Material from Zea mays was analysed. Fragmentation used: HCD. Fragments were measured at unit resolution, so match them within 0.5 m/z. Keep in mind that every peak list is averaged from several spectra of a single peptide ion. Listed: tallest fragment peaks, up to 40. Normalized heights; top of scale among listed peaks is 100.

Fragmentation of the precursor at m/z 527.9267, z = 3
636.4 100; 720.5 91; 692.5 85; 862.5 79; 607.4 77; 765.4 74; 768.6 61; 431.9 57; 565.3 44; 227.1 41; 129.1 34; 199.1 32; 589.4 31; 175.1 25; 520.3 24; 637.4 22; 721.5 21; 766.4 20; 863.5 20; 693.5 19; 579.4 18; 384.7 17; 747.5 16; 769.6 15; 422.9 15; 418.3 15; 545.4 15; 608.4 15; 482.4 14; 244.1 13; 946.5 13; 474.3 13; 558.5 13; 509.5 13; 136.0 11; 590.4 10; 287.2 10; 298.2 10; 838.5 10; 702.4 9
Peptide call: SRFESLPEAFNER, high
Monoisotopic mass: 1580.7583 Da
Backbone bonds with an ion: 9 of 12
Fragment ions: 636.4 = y5, 720.5 = b6, 862.5 = y7, 607.4 = b5, 765.4 = y6, 431.9 = y7++, 565.3 = y4, 227.1 = b2-NH3, 589.4 = b5-H2O, 175.1 = y1, 520.3 = b4, 637.4 = y5 M+1, 721.5 = b6 M+1, 766.4 = y6 M+1, 863.5 = y7 M+1, 579.4 = a5, 422.9 = y7-H2O++, 418.3 = y3, 608.4 = b5 M+1, 244.1 = b2, 946.5 = b8, 509.5 = b9++, 287.2 = y2-NH3, 702.4 = b6-H2O